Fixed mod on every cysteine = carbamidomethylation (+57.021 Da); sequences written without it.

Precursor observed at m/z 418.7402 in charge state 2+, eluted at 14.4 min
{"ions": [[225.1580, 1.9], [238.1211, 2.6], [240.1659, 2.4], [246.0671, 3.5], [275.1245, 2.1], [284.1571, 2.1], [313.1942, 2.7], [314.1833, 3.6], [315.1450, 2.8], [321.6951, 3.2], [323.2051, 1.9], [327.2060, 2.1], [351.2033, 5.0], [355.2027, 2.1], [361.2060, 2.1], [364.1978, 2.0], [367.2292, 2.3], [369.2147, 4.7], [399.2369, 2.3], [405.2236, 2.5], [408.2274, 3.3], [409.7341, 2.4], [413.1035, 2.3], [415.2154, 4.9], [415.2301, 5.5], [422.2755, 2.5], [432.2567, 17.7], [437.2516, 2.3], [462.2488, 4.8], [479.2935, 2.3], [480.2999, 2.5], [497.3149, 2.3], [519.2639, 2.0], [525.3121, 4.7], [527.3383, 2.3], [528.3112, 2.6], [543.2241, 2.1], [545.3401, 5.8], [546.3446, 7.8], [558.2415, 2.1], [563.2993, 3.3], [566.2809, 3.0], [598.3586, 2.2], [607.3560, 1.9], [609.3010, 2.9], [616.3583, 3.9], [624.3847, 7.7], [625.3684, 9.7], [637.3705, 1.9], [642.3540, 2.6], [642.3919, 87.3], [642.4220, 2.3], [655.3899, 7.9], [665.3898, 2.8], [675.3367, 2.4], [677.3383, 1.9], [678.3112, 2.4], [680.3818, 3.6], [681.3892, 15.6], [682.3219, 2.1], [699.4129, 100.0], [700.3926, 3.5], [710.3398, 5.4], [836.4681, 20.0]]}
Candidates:
* HGPIGTVR | 99%
Molecular formula: C36H61N13O10
Error: -0.7 ppm
Bonds covered: 6 of 7
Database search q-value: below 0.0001
Taxon: Caulobacter vibrioides
Measured neutral mass: 835.466 Da
Order taken from the database: V7-R8
Annotation: {"int(PIGT)": 369.2147, "b4": 405.2236, "p-H2O++": 409.7341, "y4-NH3": 415.2301, "y4": 432.2567, "b5": 462.2488, "y5-NH3": 528.3112, "y5": 545.3401, "b6": 563.2993, "y6-H2O": 624.3847, "y6-NH3": 625.3684, "y6": 642.3919, "y7": 699.4129, "p": 836.4681}

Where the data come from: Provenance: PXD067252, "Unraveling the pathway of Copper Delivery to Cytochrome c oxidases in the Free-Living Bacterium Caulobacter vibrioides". Sample from Caulobacter vibrioides NA1000. Recorded for this sample: strain: NA1000; material: whole cells. Enzymatic digestion was performed using trypsin. These spectra were measured on timsTOF Pro.